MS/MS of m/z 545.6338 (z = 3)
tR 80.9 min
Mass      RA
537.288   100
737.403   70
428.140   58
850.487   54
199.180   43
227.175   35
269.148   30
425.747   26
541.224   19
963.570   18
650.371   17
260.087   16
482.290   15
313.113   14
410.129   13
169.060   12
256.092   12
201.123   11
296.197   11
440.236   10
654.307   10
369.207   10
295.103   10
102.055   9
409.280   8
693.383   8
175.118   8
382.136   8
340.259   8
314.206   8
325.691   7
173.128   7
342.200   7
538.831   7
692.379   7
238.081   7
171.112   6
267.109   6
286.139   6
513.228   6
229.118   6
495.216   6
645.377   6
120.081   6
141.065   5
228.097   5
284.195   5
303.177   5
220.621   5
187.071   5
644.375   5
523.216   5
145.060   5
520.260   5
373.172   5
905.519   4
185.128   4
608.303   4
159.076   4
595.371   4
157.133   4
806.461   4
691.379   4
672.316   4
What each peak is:
175.12	y(1) +R
303.18	y(2) +Q
440.24	y(3) +H
220.62	y(3)++
537.29	y(4) +P
269.15	y(4)++
650.37	y(5) +L
325.69	y(5)++
737.40	y(6) +S
369.21	y(6)++
850.49	y(7) +L
425.75	y(7)++
963.57	y(8) +I
482.29	y(8)++
538.83	y(9)++ +L
595.37	y(10)++ +L
187.07	b(2) +EG
672.32	b(7)
520.26	y(4)-NH3
644.38	y(11)-NH3++
169.06	b(2)-H2O
256.09	b(3)-H2O
313.11	b(4)-H2O
428.14	b(5)-H2O
541.22	b(6)-H2O
654.31	b(7)-H2O
102.06	a(1)
159.08	a(2)
145.06	internal GS
173.13	internal LS-CO
199.18	internal LL-CO
201.12	internal LS
227.18	internal LL
229.12	internal DL
260.09	internal SGD
286.14	internal GDL
296.20	internal ILS-H2O
314.21	internal ILS
340.26	internal LLI
342.20	internal DLL
373.17	internal SGDL
Peptide call: EGSGDLLILSLPHQR - secure
Mods: none
Chemical formula: C71H119N21O23
Calculated monoisotopic mass: 1633.8788 Da
Matched intensity: 83%
Bonds covered: 11 of 14
Precursor neutral mass: 1633.880 Da
Order taken from the database: E1-G2, S3-D5

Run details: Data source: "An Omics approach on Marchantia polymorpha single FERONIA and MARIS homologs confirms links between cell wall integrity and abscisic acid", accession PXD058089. Origin (species): Marchantia polymorpha. The sample: run type: fraction series; material: thallus with rhizoids; pooled conditions: Tak-1, Tak-2, Mpfer-1, Mpmri-1; extract: strong cation exchange fractionation; fraction: SCX fraction 8. The protein sample was treated with trypsin for digestion. The spectra come from Q Exactive Plus, and fragmentation was by HCD.